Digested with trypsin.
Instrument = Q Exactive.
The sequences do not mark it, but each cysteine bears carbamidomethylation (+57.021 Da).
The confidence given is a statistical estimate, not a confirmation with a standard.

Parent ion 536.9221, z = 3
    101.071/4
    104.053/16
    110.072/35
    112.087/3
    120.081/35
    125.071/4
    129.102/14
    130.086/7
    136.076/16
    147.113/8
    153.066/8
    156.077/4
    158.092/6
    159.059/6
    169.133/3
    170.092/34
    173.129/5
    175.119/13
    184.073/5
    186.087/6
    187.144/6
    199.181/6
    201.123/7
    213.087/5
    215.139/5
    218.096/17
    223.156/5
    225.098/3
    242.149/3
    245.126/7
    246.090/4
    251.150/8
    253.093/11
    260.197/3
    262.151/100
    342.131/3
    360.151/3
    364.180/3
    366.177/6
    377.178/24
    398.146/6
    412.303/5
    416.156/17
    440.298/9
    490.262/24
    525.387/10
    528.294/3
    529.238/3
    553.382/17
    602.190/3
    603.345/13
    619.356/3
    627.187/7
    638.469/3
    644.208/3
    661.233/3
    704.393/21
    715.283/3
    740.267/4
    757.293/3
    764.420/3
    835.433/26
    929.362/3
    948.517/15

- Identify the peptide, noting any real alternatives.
  NMYDHLMTLLDSR
Confidence: 99%
Other candidates: nothing close

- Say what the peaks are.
  262.151 y2, 110.072 imm H, 835.433 y7, 490.262 y4, 377.178 y3, 704.393 y6, 218.096 a2, 416.156 internal-YDH, 104.053 imm M, 136.076 imm Y, 948.517 y8, 603.345 y5, 175.119 y1, 253.093 internal-DH, 251.150 internal-HL, 245.126 y2-17, 187.144 internal-TL-28, 366.177 internal-DHL, 158.092 y1-17, 223.156 internal-HL-28, 215.139 internal-TL, 246.090 b2, 661.233 b5, 757.293 b6-17, 360.151 y3-17, 225.098 internal-DH-28, 112.087 imm R-17, 644.208 b5-17, 529.238 internal-YDHL

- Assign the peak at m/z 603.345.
  m/z 603.345 is assigned as y5, that is, the last 5 residues (LLDSR), charge 1+.